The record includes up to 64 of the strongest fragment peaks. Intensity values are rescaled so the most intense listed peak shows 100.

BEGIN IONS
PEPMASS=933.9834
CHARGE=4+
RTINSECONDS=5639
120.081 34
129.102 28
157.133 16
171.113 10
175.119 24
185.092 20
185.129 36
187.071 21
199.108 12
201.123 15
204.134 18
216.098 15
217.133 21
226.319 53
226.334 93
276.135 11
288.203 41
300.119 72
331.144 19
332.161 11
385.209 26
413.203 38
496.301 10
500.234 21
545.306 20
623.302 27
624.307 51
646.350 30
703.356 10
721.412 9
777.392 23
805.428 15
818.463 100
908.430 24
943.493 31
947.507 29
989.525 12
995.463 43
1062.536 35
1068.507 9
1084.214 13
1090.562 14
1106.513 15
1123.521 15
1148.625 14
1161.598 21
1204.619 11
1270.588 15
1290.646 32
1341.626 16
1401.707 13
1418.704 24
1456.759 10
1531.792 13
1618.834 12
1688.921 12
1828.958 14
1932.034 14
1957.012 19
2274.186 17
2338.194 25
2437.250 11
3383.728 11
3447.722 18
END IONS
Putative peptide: LATPTYGDLNHLVSATM(+15.99)SGVTTSLRFPGQLNADLR (very likely)
Precursor error: +2.8 ppm
Measured neutral mass: 3731.904 Da
Ion assignments:
m/z 175.119: y(1)
m/z 288.203: y(2)
m/z 1688.921: y(15)
m/z 1932.034: y(18)
m/z 1090.562: y(20)(2+)
m/z 2338.194: y(22)
m/z 2437.250: y(23)
m/z 3447.722: y(32)
m/z 185.129: b(2)
m/z 2274.186: y(22)-CH4SO
m/z 3383.728: y(32)-CH4SO
m/z 157.133: a(2)
m/z 120.081: imm(F)

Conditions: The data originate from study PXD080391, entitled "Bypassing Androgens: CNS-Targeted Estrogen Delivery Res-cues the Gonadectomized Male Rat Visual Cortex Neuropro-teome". The material is from Rattus norvegicus. Sample details: strain: Brown Norway; material: visual cortex; treatment: orchiectomy. enzyme=trypsin. Spectrometer: Orbitrap Exploris 480.